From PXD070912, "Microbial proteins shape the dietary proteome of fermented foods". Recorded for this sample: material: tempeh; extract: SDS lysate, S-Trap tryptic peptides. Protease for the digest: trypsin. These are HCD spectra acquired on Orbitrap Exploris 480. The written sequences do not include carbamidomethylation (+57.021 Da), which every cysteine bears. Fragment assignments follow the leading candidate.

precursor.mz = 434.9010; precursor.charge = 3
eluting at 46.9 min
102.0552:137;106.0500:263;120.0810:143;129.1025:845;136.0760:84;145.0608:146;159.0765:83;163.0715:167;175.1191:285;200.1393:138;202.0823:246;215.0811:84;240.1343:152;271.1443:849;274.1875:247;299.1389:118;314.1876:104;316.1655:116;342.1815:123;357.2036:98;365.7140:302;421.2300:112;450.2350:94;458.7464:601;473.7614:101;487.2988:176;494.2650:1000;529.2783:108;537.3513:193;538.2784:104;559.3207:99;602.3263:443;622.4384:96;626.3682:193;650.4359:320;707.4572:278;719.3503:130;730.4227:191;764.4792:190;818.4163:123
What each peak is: {"y1 +R": 175.1191, "y2 +V": 274.1875, "y5 +GDL": 559.3207, "y6 +C": 719.3503, "y7 +V": 818.4163, "y8 2+ +K": 473.7614, "y9 2+ +E": 538.2784, "y9-H2O 2+": 529.2783, "a2": 200.1393, "Imm-E": 102.0552}
ID: NLEKVCGDLVR 0.90
Modified residues: only the fixed ones | Formula: C54H95N17O18S | Error: +3.8 ppm | Matched intensity: 16% | Bonds covered: 7 of 10 | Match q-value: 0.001 | Observed mass: 1301.681 Da